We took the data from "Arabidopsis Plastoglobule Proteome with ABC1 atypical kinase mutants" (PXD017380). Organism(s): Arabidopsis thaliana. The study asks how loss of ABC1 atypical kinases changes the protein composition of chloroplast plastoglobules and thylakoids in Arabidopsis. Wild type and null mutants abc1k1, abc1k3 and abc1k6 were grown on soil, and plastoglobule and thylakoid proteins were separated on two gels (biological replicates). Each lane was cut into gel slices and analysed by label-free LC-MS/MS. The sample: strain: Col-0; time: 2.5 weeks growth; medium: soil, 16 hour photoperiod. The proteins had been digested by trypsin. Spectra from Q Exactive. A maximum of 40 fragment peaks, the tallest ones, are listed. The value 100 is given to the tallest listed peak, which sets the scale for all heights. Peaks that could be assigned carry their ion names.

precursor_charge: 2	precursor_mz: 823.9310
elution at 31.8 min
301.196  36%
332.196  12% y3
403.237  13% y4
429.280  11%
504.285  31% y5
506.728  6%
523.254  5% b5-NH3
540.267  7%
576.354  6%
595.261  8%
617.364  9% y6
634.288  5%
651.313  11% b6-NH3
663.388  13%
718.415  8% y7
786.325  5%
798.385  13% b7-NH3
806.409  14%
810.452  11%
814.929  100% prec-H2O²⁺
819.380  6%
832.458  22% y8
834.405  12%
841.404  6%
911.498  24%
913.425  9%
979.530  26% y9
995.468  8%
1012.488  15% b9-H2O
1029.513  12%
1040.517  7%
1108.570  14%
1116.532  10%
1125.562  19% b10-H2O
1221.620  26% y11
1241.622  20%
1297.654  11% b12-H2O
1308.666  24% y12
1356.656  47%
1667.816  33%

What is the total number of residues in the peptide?
Peptide length = 15 residues.

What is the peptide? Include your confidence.
  QPLSNQFNTITAQGK: 0.99